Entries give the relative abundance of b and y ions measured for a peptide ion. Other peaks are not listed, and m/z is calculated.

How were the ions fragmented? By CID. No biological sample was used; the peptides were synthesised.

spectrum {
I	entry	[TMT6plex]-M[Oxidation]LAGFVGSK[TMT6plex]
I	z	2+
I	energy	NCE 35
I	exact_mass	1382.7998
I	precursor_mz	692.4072
mz[376.276]=0.300 y1;
mz[377.206]=0.320 b1;
mz[447.766]=0.010 y7++;
mz[463.308]=0.210 y2;
mz[490.290]=0.260 b2;
mz[520.329]=0.830 y3;
mz[561.327]=0.300 b3;
mz[618.348]=0.240 b4;
mz[619.398]=0.620 y4;
mz[765.417]=0.270 b5;
mz[766.466]=0.360 y5;
mz[823.488]=1.000 y6;
mz[864.485]=0.310 b6;
mz[894.525]=0.700 y7;
mz[921.507]=0.070 b7;
mz[1007.609]=0.580 y8;
mz[1008.539]=0.370 b8
}

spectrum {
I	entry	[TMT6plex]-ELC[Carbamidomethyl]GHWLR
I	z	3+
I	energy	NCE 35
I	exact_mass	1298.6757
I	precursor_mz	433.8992
mz[175.119]=0.100 y1;
mz[288.203]=0.210 y2;
mz[306.174]=0.260 y4++;
mz[334.685]=0.080 y5++;
mz[359.213]=0.150 b1;
mz[413.708]=0.450 b5++;
mz[414.700]=0.100 y6++;
mz[471.242]=0.100 y7++;
mz[472.297]=0.200 b2;
mz[474.282]=1.000 y3;
mz[506.747]=0.200 b6++;
mz[563.289]=0.090 b7++;
mz[611.341]=0.130 y4;
mz[632.328]=0.160 b3;
mz[668.363]=0.190 y5;
mz[689.349]=0.420 b4;
mz[826.408]=0.060 b5;
mz[828.393]=0.030 y6
}

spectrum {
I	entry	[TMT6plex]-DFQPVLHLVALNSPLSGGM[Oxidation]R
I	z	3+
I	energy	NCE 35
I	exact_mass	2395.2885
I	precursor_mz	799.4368
mz[345.197]=0.020 b1;
mz[379.176]=0.020 y3;
mz[436.197]=0.030 y4;
mz[523.229]=0.070 y5;
mz[524.266]=0.020 y10++;
mz[533.798]=0.410 b7++;
mz[590.340]=0.770 b8++;
mz[609.319]=0.020 y12++;
mz[620.324]=0.080 b3;
mz[636.313]=0.030 y6;
mz[639.874]=0.790 b9++;
mz[665.861]=0.040 y13++;
mz[675.393]=1.000 b10++;
mz[731.935]=0.320 b11++;
mz[733.366]=0.350 y7;
mz[734.390]=0.100 y14++;
mz[788.956]=0.230 b12++;
mz[790.932]=0.060 y15++;
mz[816.445]=0.080 b5;
mz[820.398]=0.160 y8;
mz[832.472]=0.160 b13++;
mz[840.467]=0.010 y16++;
mz[880.998]=0.020 b14++;
mz[888.993]=0.020 y17++;
mz[929.529]=0.230 b6;
mz[934.441]=0.280 y9;
mz[937.541]=0.120 b15++;
mz[981.057]=0.070 b16++;
mz[1009.567]=0.020 b17++;
mz[1026.557]=0.010 y19++;
mz[1038.078]=0.030 b18++;
mz[1047.525]=0.140 y10;
mz[1066.588]=0.050 b7;
mz[1111.596]=0.050 b19++;
mz[1118.562]=0.220 y11;
mz[1179.672]=0.020 b8;
mz[1217.631]=0.150 y12;
mz[1278.741]=0.020 b9;
mz[1330.715]=0.050 y13
}

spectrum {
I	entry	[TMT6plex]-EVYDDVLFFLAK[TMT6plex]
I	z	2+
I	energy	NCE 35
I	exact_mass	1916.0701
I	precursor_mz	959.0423
mz[359.213]=0.220 b1;
mz[376.276]=0.280 y1;
mz[447.313]=0.170 y2;
mz[458.281]=0.180 b2;
mz[533.847]=0.020 y7++;
mz[560.397]=0.130 y3;
mz[591.360]=0.010 y8++;
mz[621.345]=0.190 b3;
mz[648.874]=0.020 y9++;
mz[707.465]=0.200 y4;
mz[730.405]=0.030 y10++;
mz[736.371]=0.970 b4;
mz[851.398]=0.580 b5;
mz[854.534]=0.210 y5;
mz[967.618]=0.120 y6;
mz[1063.551]=0.150 b7;
mz[1066.686]=0.480 y7;
mz[1181.713]=1.000 y8;
mz[1210.619]=0.190 b8;
mz[1296.740]=0.390 y9;
mz[1357.688]=0.140 b9;
mz[1459.803]=0.190 y10;
mz[1470.772]=0.140 b10;
mz[1541.809]=0.110 b11;
mz[1558.872]=0.130 y11
}

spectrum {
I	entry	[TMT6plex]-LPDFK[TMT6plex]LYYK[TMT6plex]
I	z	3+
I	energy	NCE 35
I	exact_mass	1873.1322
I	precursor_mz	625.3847
mz[188.642]=0.010 y1++;
mz[343.254]=0.260 b1;
mz[376.276]=0.050 y1;
mz[530.334]=0.070 b5++;
mz[539.339]=0.100 y2;
mz[555.334]=0.490 b3;
mz[586.876]=0.150 y5++;
mz[660.410]=1.000 y6++;
mz[668.407]=0.120 b7++;
mz[702.402]=0.100 y3;
mz[717.924]=0.030 y7++;
mz[749.939]=0.030 b8++;
mz[766.450]=0.720 y8++;
mz[815.486]=0.070 y4
}

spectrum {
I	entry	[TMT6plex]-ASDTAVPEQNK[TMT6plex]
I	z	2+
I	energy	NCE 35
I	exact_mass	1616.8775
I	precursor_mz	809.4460
mz[301.207]=0.030 b1;
mz[376.276]=0.050 y1;
mz[388.239]=0.030 b2;
mz[490.319]=0.050 y2;
mz[503.266]=0.360 b3;
mz[604.314]=0.090 b4;
mz[615.830]=0.010 y9++;
mz[618.377]=0.110 y3;
mz[675.351]=0.370 b5;
mz[747.420]=0.050 y4;
mz[774.419]=0.680 b6;
mz[844.473]=1.000 y5;
mz[943.541]=0.120 y6;
mz[1000.515]=0.060 b8;
mz[1014.578]=0.060 y7;
mz[1115.626]=0.290 y8;
mz[1128.573]=0.030 b9;
mz[1230.653]=0.020 y9;
mz[1242.616]=0.020 b10;
mz[1317.685]=0.050 y10
}

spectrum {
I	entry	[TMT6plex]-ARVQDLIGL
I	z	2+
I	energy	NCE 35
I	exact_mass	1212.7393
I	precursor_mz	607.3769
mz[189.123]=0.020 y2;
mz[302.207]=0.020 y3;
mz[342.721]=0.040 b4++;
mz[400.235]=1.000 b5++;
mz[415.292]=0.020 y4;
mz[457.308]=0.590 b2;
mz[513.319]=0.820 b7++;
mz[541.830]=0.430 b8++;
mz[556.377]=0.020 b3;
mz[684.435]=0.020 b4;
mz[799.462]=0.090 b5;
mz[912.546]=0.170 b6;
mz[913.547]=0.080 y8;
mz[1025.630]=0.080 b7;
mz[1082.652]=0.020 b8
}

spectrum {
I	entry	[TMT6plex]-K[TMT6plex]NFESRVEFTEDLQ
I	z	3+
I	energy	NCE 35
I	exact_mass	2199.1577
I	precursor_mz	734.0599
mz[489.295]=0.078 b4++;
mz[605.278]=0.020 y5;
mz[610.861]=0.039 b6++;
mz[660.395]=0.039 b7++;
mz[676.820]=0.039 y11++;
mz[798.451]=0.059 b9++;
mz[848.975]=0.059 b10++;
mz[913.496]=0.137 b11++;
mz[971.010]=1.000 b12++;
mz[977.582]=0.039 b4;
mz[1027.552]=0.784 b13++
}

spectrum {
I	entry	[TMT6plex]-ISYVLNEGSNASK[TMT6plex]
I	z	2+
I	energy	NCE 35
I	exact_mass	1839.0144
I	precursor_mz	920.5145
mz[343.254]=0.290 b1;
mz[376.276]=0.210 y1;
mz[430.286]=0.330 b2;
mz[463.308]=0.280 y2;
mz[534.345]=0.170 y3;
mz[574.809]=0.020 y9++;
mz[593.350]=0.700 b3;
mz[648.388]=0.170 y4;
mz[692.418]=1.000 b4;
mz[735.420]=0.170 y5;
mz[792.441]=0.980 y6;
mz[805.502]=0.660 b5;
mz[919.545]=0.020 b6;
mz[921.484]=0.040 y7;
mz[1035.527]=0.800 y8;
mz[1048.588]=0.610 b7;
mz[1105.609]=0.130 b8;
mz[1148.611]=0.930 y9;
mz[1192.641]=0.100 b9;
mz[1247.679]=0.410 y10;
mz[1306.684]=0.130 b10;
mz[1377.721]=0.150 b11;
mz[1410.743]=0.190 y11;
mz[1464.753]=0.120 b12;
mz[1497.775]=0.540 y12
}

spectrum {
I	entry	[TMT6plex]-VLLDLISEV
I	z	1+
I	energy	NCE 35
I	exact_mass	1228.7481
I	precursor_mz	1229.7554
mz[442.323]=0.120 b2;
mz[555.407]=0.210 b3;
mz[670.434]=1.000 b4;
mz[783.518]=0.320 b5;
mz[788.440]=0.030 y7;
mz[896.602]=0.350 b6;
mz[901.524]=0.040 y8;
mz[983.634]=0.100 b7;
mz[1112.676]=0.520 b8
}

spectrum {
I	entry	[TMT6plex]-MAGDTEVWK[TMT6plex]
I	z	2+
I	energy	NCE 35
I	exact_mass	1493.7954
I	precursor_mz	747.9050
mz[361.211]=0.190 b1;
mz[376.276]=0.310 y1;
mz[432.248]=0.130 b2;
mz[489.269]=0.070 b3;
mz[532.285]=0.030 y7++;
mz[562.355]=0.480 y2;
mz[604.296]=1.000 b4;
mz[661.423]=0.370 y3;
mz[705.344]=0.100 b5;
mz[790.466]=0.130 y4;
mz[834.386]=0.460 b6;
mz[891.514]=0.990 y5;
mz[933.455]=0.400 b7;
mz[1006.541]=0.080 y6;
mz[1063.562]=0.260 y7;
mz[1119.534]=0.180 b8;
mz[1134.599]=0.370 y8
}

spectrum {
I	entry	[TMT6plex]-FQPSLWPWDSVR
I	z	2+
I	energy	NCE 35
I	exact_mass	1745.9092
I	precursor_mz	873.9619
mz[361.219]=0.190 y3;
mz[377.239]=0.250 b1;
mz[473.233]=0.090 y7++;
mz[476.246]=0.020 y4;
mz[505.297]=0.470 b2;
mz[529.775]=0.040 y8++;
mz[573.291]=0.010 y9++;
mz[602.350]=0.070 b3;
mz[621.817]=0.010 y10++;
mz[662.326]=0.040 y5;
mz[685.846]=0.080 y11++;
mz[689.382]=0.120 b4;
mz[759.378]=0.330 y6;
mz[802.466]=0.300 b5;
mz[945.458]=0.160 y7;
mz[988.545]=0.340 b6;
mz[1058.542]=0.080 y8;
mz[1085.598]=0.050 b7;
mz[1145.574]=0.060 y9;
mz[1242.627]=1.000 y10;
mz[1271.677]=0.030 b8;
mz[1370.685]=0.130 y11;
mz[1386.704]=0.320 b9;
mz[1473.736]=0.040 b10;
mz[1572.805]=0.110 b11
}

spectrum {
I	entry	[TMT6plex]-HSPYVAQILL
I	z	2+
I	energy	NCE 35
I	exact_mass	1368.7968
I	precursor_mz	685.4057
mz[407.226]=0.040 b5++;
mz[442.745]=0.040 b6++;
mz[454.261]=0.010 b2;
mz[506.774]=0.610 b7++;
mz[563.316]=1.000 b8++;
mz[619.858]=0.270 b9++;
mz[714.377]=0.020 b4;
mz[813.446]=0.060 b5;
mz[884.483]=0.040 b6;
mz[1012.541]=0.050 b7;
mz[1125.625]=0.020 b8
}